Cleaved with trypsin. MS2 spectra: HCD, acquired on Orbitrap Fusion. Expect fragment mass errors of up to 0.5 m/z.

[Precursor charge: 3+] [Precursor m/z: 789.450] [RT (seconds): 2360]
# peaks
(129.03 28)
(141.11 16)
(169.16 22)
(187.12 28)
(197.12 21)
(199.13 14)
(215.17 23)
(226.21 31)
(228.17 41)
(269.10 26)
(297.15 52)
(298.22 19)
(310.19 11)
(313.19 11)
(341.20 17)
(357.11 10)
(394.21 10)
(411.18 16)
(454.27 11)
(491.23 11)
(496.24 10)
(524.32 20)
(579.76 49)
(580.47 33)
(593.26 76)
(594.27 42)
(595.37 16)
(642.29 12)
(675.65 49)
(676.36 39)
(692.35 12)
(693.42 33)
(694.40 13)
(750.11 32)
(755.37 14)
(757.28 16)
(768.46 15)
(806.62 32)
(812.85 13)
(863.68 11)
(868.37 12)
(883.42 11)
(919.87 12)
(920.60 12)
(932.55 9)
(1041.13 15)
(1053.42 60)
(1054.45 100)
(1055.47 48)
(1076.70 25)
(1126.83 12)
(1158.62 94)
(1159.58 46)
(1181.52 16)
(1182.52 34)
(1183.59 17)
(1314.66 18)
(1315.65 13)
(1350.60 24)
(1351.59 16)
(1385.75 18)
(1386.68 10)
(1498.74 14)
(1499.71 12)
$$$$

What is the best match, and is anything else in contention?
ITANQNLIIAGVPESEKAKIEK (confidence 99%)

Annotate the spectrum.
mz,ion
932.55,y8
1158.62,y10
579.76,y10^2
1314.66,y12
1385.75,y13
693.42,y13^2
1498.74,y14
750.11,y14^2
806.62,y15^2
919.87,y17^2
1041.13,y19^2
1076.70,y20^2
215.17,b2
642.29,b6
755.37,b7
868.37,b8
129.03,y1-H2O
197.12,b2-H2O
187.12,a2
1159.58,y10 isotope
1315.65,y12 isotope
1386.68,y13 isotope
1499.71,y14 isotope

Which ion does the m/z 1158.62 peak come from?
m/z 1158.62 is y10: the last 10 residues (PESEKAKIEK), charge 1+.

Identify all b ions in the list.
b2, b6, b7 and b8.

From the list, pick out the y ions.
y8, y10, y12, y13, y14, y15, y17, y19 and y20.